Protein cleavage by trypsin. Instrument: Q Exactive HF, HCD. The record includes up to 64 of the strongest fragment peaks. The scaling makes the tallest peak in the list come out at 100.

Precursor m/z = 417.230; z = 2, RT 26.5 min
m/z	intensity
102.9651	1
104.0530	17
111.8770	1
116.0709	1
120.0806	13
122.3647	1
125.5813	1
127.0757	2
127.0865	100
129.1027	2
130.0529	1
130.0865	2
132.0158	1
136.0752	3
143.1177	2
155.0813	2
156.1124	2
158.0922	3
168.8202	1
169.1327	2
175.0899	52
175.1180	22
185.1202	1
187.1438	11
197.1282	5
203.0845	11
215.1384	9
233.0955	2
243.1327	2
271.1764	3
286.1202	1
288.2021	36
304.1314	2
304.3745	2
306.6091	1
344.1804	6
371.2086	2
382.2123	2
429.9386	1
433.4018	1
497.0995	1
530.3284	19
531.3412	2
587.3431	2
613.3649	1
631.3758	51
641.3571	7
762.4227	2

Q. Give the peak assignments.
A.
a2: 175.09
y5: 631.38
y2: 288.20
y1: 175.12
y4: 530.33
immonium M: 104.05
b2: 203.08
internal-TL-CO: 187.14
internal-TL: 215.14
internal-TLE: 344.18
internal-TL-H2O: 197.13
y2-NH3: 271.18
y1-NH3: 158.09
internal-LE: 243.13
y6: 762.42
b3: 304.13
internal-MT: 233.10
y5-H2O: 613.36
b3-H2O: 286.12

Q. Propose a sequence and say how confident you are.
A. AMTLEIR (0.95)

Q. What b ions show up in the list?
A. b2 and b3.

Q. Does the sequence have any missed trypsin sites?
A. Missed cleavages: none.

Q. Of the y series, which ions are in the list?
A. y1, y2, y4, y5 and y6.

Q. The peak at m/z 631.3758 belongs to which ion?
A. m/z: 631.3758 | Ion: y5 | Description: the last 5 residues (TLEIR), charge 1+